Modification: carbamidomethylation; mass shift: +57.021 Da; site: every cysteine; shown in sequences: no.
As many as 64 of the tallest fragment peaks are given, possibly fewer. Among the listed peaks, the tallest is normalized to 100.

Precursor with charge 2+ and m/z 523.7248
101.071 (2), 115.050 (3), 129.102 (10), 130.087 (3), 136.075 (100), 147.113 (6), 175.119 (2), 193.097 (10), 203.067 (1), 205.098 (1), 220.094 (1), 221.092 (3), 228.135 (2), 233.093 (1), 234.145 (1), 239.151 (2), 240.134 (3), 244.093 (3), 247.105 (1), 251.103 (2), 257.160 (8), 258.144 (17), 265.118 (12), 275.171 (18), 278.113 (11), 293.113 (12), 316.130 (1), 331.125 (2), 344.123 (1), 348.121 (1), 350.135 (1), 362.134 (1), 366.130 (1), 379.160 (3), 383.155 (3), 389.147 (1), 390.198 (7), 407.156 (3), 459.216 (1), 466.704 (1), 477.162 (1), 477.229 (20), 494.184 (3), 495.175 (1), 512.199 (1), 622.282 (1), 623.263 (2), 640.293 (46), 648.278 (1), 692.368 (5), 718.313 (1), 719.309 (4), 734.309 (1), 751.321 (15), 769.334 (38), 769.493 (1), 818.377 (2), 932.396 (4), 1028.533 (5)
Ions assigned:
101.071,immonium Q
115.050,b2
129.102,y1-H2O
130.087,y1-NH3
136.075,immonium Y
147.113,y1
193.097,int GY-CO
203.067,int SD
221.092,int GY
233.093,int YS-H2O
244.093,int DQ
251.103,int YS
257.160,y2-H2O
258.144,y2-NH3
265.118,int YE-CO
275.171,y2
278.113,b3
293.113,int YE
331.125,int SDQ
348.121,int YSD-H2O
350.135,int GYE
366.130,int YSD
379.160,a4
389.147,b4-H2O
390.198,y3
407.156,b4
459.216,y4-H2O
466.704,y7²⁺
477.229,y4
494.184,int YSDQ
495.175,int EYSD
622.282,y5-H2O
623.263,y5-NH3
640.293,y5
751.321,y6-H2O
769.334,y6
932.396,y7
Interpretation: GGYEYSDQK
Estimated probability: 99%
Not ruled out: nothing close
Formula: C45H63N11O18
Theoretical neutral mass: 1045.4353 Da
Precursor mass error: -0.2 ppm
Cleavages seen: 7 of 8
Measured neutral mass: 1045.435 Da
Stretches of unproven order: none

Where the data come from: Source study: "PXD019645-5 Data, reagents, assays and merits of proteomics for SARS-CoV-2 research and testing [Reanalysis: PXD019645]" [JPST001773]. enzyme=trypsin. MS/MS acquired on Orbitrap Fusion Lumos.